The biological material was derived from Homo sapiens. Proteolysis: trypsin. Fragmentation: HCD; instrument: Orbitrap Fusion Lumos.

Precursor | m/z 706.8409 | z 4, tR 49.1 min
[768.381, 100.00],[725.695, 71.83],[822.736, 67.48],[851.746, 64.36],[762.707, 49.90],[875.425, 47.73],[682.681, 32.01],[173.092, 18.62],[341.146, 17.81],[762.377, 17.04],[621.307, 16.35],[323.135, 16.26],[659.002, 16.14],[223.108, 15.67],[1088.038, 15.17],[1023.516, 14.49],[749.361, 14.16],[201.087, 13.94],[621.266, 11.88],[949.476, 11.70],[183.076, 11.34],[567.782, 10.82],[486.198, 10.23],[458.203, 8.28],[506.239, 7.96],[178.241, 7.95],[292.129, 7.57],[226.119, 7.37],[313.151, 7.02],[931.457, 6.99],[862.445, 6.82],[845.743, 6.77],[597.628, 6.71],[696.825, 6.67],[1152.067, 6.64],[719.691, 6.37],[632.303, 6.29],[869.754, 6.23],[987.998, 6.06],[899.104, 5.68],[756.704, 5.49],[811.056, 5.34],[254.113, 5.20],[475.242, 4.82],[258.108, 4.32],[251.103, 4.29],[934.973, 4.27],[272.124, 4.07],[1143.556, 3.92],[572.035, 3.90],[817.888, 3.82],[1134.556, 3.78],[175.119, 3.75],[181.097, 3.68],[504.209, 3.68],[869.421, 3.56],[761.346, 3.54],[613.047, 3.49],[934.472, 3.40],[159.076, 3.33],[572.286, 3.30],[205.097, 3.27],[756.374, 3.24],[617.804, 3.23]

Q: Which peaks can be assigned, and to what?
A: 175.119 y1 +R, 506.239 y4 +EMA, 621.266 y5 +D, 749.361 y6 +K, 862.445 y7 +L, 949.476 y8 +S, 475.242 y8^2+, 1134.556 y10 +GQ, 567.782 y10^2+, 632.303 y11^2+ +E, 696.825 y12^2+ +E, 761.346 y13^2+ +E, 817.888 y14^2+ +L, 597.628 y15^3+ +R, 931.457 y16^2+ +A, 621.307 y16^3+, 987.998 y17^2+ +L, 659.002 y17^3+, 1023.516 y18^2+ +A, 682.681 y18^3+, 1088.038 y19^2+ +E, 725.695 y19^3+, 1152.067 y20^2+ +Q, 768.381 y20^3+, 822.736 y21^3+ +Y, 851.746 y22^3+ +S, 875.425 y23^3+ +A, 899.104 y24^3+ +A, 201.087 b2 +EA, 272.124 b3 +A, 1143.556 y20-17^2+, 183.076 b2-18, 254.113 b3-18, 341.146 b4-18, 504.209 b5-18, 173.092 a2, 159.076 int. AS, 223.108 int. SY-28, 251.103 int. SY, 258.108 int. QE, 292.129 int. YQ

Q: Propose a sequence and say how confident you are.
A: EAASYQEALARLEEEGQSLKDEMAR
Reliability: confident
Could also be: none close

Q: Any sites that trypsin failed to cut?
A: The count is 2, after R11 and K20.

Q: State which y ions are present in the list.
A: y1, y4, y5, y6, y7, y8, y10, y11, y12, y13, y14, y15, y16, y17, y18, y19, y20, y21, y22, y23 and y24.